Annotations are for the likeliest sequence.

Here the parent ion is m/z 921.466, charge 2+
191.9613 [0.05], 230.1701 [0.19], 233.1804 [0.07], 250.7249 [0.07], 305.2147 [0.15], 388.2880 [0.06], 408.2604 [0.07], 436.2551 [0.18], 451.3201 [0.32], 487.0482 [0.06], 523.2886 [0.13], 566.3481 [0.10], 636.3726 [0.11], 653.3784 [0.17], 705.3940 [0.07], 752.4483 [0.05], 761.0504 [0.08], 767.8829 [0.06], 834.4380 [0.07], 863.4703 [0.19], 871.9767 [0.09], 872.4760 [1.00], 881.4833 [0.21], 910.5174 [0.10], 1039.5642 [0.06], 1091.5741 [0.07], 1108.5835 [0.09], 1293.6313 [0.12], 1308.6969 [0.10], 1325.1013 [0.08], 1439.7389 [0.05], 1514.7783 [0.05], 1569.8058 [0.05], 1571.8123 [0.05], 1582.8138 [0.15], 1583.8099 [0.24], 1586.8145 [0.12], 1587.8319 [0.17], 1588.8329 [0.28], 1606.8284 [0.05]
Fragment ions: y(1)+ +K[+304.2071] at 451.3201, y(2)+ +D at 566.3481, y(3)+ +S at 653.3784, y(4)+ +V at 752.4483, y(6)+ +GT at 910.5174, y(7)+ +E at 1039.5642, b(1)+ +[+304.2071]-M at 436.2551, b(2)+ +S at 523.2886, b(3)+ +I at 636.3726, y(8)-H3PO4+ at 1108.5835, y(10)-H3PO4+ at 1308.6969, b(4)-H3PO4+ at 705.3940, b(5)-H3PO4+ at 834.4380, b(8)-H3PO4+ at 1091.5741, b(10)-H3PO4+ at 1293.6313, a(1)+ at 408.2604, precursor-H3PO4++ at 872.4760, cleaved tag at 305.2147
Interpretation: [+304.2071]-MSIS[+79.9663]EGTVSDK[+304.2071]
Certainty: confident, 99%
Alternatives: -
Monoisotopic mass: 1840.9139 Da | Share of listed intensity explained: 55% | Bond coverage: 9 of 10 | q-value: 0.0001 | Protein match: Microtubule-associated protein 1B (Map1b, P14873) | Protein's organism: Mus musculus

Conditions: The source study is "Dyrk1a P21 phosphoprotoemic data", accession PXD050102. The sample was taken from Mus musculus. Enzymatic digestion was performed using trypsin. These are HCD spectra acquired on Orbitrap Fusion.